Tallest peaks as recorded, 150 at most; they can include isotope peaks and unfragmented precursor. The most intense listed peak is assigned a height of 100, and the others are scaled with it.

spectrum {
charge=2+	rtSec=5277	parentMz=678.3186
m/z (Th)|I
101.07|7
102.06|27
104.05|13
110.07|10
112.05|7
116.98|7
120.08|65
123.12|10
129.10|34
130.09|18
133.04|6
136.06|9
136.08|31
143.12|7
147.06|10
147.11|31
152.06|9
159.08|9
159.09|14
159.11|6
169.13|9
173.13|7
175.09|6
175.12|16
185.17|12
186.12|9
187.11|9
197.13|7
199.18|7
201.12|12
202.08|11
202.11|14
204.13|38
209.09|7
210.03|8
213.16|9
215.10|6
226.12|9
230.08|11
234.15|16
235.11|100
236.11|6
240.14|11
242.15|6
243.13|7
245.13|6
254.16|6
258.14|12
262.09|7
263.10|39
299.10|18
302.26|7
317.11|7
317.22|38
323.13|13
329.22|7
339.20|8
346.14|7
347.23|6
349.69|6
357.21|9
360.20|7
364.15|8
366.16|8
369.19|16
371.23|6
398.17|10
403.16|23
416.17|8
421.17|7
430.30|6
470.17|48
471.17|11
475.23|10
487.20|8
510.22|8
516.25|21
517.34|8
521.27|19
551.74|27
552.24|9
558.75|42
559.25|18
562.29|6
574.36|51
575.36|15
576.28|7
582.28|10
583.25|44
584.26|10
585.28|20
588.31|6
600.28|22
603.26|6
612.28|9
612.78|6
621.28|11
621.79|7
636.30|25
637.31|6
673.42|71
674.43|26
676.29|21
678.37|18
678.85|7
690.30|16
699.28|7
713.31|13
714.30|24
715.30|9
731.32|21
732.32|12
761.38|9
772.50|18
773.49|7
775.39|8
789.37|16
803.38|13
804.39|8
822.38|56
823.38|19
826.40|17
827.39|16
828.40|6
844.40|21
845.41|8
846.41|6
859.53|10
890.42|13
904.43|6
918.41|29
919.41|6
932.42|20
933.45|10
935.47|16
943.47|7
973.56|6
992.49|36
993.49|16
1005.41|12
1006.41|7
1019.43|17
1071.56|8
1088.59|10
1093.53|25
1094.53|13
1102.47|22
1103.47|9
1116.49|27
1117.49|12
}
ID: DFTGLWDC[Propionamide]LSK (75%)
Fragment matches:
120.08 → imm F
129.10 → y1-H2O
130.09 → y1-NH3
147.11 → y1
159.09 → imm W
234.15 → y2
235.11 → a2
236.11 → a2 isotope
263.10 → b2
329.22 → y3-H2O
346.14 → b3-H2O
347.23 → y3
364.15 → b3
403.16 → b4-H2O
421.17 → b4
521.27 → y4
636.30 → y5
637.31 → y5 isotope
822.38 → y6
823.38 → y6 isotope
935.47 → y7
992.49 → y8
993.49 → y8 isotope
1093.53 → y9
1094.53 → y9 isotope

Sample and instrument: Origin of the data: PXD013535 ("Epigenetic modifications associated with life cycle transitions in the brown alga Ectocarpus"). Sample organism: Ectocarpus siliculosus. The sample: strain: Ec32; material: histones from isolated nuclei; extract: acid-extracted histones, SDS-PAGE gel band, protease digest. Digestion protease: trypsin. MS/MS on Q Exactive HF-X, fragmentation by HCD.